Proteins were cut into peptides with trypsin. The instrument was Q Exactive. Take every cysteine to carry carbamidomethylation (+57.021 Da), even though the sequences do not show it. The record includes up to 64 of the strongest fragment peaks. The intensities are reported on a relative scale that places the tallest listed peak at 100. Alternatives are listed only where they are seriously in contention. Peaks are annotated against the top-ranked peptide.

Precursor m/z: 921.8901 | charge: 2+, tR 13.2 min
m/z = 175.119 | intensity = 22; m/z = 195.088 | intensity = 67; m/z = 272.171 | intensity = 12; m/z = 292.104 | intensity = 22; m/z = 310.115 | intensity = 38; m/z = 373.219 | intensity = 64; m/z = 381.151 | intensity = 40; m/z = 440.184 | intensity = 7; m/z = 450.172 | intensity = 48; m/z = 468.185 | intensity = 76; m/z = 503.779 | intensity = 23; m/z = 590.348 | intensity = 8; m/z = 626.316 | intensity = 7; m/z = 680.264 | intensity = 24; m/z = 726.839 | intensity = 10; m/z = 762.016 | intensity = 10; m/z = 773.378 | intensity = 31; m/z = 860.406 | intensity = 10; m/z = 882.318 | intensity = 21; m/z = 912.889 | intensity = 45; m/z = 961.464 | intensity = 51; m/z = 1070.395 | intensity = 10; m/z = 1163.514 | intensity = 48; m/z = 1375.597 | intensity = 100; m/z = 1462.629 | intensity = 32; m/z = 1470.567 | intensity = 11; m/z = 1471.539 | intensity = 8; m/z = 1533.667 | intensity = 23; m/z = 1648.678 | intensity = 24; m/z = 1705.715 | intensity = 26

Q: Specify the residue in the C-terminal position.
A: That is arginine (R).

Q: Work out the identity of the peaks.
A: y1 (175.119), b2 (195.088), y2 (272.171), b3-H2O (292.104), b3 (310.115), y3 (373.219), b4 (381.151), b5-H2O (450.172), b5 (468.185), b7 (680.264), y7 (773.378), y8 (860.406), b9 (882.318), prec-H2O^2+ (912.889), y9 (961.464), b11 (1070.395), y11 (1163.514), y13 (1375.597), y14 (1462.629), b15 (1470.567), y15 (1533.667), y16 (1648.678), y17 (1705.715)

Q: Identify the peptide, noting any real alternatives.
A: HGDASPDSDTSPSTDTPR (99%)

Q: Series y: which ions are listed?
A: y1, y2, y3, y7, y8, y9, y11, y13, y14, y15, y16 and y17.

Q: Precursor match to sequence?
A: We calculate m/z 921.8905, so the error is -0.4 ppm.

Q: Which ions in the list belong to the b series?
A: b2, b3, b4, b5, b7, b9, b11 and b15.